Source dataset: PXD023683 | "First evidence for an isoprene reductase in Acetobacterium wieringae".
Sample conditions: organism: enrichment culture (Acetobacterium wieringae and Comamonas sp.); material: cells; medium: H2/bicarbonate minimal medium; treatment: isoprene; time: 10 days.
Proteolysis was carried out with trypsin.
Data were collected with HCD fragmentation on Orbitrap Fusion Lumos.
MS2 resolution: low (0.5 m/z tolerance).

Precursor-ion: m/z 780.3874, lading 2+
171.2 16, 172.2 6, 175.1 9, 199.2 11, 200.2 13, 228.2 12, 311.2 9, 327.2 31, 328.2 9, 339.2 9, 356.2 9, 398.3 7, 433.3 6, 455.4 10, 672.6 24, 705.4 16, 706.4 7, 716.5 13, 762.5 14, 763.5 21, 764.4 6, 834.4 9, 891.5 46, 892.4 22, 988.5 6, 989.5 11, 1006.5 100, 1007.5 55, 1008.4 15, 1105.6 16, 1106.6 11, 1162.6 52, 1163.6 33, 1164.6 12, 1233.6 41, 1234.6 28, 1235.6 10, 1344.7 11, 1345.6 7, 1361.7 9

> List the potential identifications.
VVQAGVDGESSQVER
Probability: 99%

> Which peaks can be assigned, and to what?
a_2 (171.2) | y_1 (175.1) | b_2 (199.2) | b_3 (327.2) | b_4 (398.3) | b_5 (455.4) | y_13-H2O++ (672.6) | y_6 (705.4) | y_6 iso1 (706.4) | y_7 (834.4) | y_8 (891.5) | y_8 iso1 (892.4) | y_9-H2O (988.5) | y_9-NH3 (989.5) | y_9 (1006.5) | y_9 iso1 (1007.5) | y_10 (1105.6) | y_10 iso1 (1106.6) | y_11 (1162.6) | y_11 iso1 (1163.6) | y_12 (1233.6) | y_12 iso1 (1234.6) | y_13-NH3 (1344.7) | y_13-NH3 iso1 (1345.6) | y_13 (1361.7)

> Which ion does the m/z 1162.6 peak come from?
m/z 1162.6 is assigned as y_11, that is, the last 11 residues (GVDGESSQVER), charge 1+.

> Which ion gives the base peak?
The peak at m/z 1006.5 comes from y_9, that is, the last 9 residues (DGESSQVER), charge 1+.

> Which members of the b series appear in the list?
b2, b3, b4 and b5.